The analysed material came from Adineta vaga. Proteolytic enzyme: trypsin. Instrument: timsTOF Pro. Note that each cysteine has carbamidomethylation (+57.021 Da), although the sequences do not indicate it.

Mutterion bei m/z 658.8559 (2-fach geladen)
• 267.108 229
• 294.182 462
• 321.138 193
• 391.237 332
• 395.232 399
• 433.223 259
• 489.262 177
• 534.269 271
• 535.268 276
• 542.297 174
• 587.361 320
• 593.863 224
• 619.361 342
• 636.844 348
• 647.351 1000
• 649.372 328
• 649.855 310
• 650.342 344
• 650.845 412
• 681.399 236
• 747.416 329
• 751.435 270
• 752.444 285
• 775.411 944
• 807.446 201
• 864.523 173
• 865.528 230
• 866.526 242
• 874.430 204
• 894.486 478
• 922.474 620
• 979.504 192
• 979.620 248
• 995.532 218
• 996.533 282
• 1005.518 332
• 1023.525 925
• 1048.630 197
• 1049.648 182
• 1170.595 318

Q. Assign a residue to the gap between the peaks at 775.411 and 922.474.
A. The gap amounts to 147.063; the matching residue is phenylalanine (F) at residue mass 147.068.

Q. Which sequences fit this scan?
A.
1. RFETIQFTFK [99%]

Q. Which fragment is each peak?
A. 294.18 [y2], 395.23 [y3], 433.22 [b3], 534.27 [b4], 542.30 [y4], 619.36 [a5], 647.35 [b5], 649.86 [prec-H2O^2], 650.34 [prec-NH3^2], 650.85 [prec-NH3^2 13C], 747.42 [a6], 775.41 [b6], 894.49 [a7], 922.47 [b7], 995.53 [y8-H2O], 1005.52 [b8-H2O], 1023.53 [b8], 1170.60 [b9]

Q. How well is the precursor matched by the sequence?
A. Referenced to the computed m/z of 658.8535, the error is +3.6 ppm.

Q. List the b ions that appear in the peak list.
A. b3, b4, b5, b6, b7, b8 and b9.

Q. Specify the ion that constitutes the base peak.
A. The ion observed at m/z 647.351 is b5. It represents the first 5 residues (RFETI), charge 1+.

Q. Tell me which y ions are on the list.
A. y2, y3 and y4.